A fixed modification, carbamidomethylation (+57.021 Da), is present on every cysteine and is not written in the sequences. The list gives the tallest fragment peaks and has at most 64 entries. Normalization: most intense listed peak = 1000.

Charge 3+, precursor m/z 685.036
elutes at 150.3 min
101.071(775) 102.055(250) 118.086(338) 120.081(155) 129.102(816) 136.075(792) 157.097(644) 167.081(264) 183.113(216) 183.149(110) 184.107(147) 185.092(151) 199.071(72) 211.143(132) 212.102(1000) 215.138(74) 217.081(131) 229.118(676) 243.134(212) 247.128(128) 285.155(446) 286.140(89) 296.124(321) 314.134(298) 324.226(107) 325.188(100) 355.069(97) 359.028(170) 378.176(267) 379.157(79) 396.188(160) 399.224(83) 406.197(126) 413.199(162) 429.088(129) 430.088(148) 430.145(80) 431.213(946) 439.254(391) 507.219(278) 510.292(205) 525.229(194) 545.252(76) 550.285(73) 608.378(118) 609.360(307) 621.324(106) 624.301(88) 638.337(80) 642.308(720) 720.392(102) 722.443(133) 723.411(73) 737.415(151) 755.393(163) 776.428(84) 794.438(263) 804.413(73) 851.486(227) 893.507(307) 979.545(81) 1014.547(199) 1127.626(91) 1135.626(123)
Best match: GVQPLLDAVLEYLPNPSEV
ID confidence: high
Modifications: none; Molecular formula: C94H149N21O30; From protein: Elongation factor G, mitochondrial (GFM1, Q96RP9); Residues: 305-323; Species: Homo sapiens; Neutral mass: 2052.086 Da; Termini: one end was not made by the enzyme; Residues the ladder does not order: G1-V2, P4-L6, D7-A8, L10-E11, P16-S17
Peak labels:
101.071(775) [imm. Q] 102.055(250) [imm. E] 118.086(338) [y1] 120.081(155) [?] 129.102(816) [a2] 136.075(792) [imm. Y] 157.097(644) [b2] 167.081(264) [internal PS-H2O] 183.113(216) [?] 183.149(110) [internal PL-CO] 184.107(147) [internal PN-CO] 185.092(151) [internal PS] 199.071(72) [internal SE-H2O] 211.143(132) [internal PL] 212.102(1000) [internal PN] 215.138(74) [internal LE-CO] 217.081(131) [internal SE] 229.118(676) [y2-H2O] 243.134(212) [internal LE] 247.128(128) [y2] 285.155(446) [b3] 286.140(89) [internal DAV] 296.124(321) [internal PSE-H2O] 314.134(298) [internal PSE] 324.226(107) [internal PLL] 325.188(100) [internal VQP] 355.069(97) [?] 359.028(170) [?] 378.176(267) [?] 379.157(79) [?] 396.188(160) [internal PNPS] 399.224(83) [internal LDAV] 406.197(126) [internal LEY] 413.199(162) [y4-H2O] 429.088(129) [?] 430.088(148) [?] 430.145(80) [?] 431.213(946) [y4] 439.254(391) [internal PLLD] 507.219(278) [?] 510.292(205) [internal PLLDA] 525.229(194) [internal PNPSE] 545.252(76) [y5] 550.285(73) [?] 608.378(118) [b6] 609.360(307) [internal PLLDAV] 621.324(106) [?] 624.301(88) [y6-H2O] 638.337(80) [?] 642.308(720) [y6] 720.392(102) [?] 722.443(133) [?] 723.411(73) [?] 737.415(151) [?] 755.393(163) [y7] 776.428(84) [b8-H2O] 794.438(263) [b8] 804.413(73) [?] 851.486(227) [?] 893.507(307) [b9] 979.545(81) [?] 1014.547(199) [?] 1127.626(91) [?] 1135.626(123) [b11]

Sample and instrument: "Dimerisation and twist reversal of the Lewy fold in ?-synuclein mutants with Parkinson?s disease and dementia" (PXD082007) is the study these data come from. Species sampled: Homo sapiens. Sample conditions: material: brain; extract: sarkosyl-insoluble fraction; method: label-free LC-MS/MS, Q Exactive Plus. Cleaved with trypsin. Fragmented using HCD.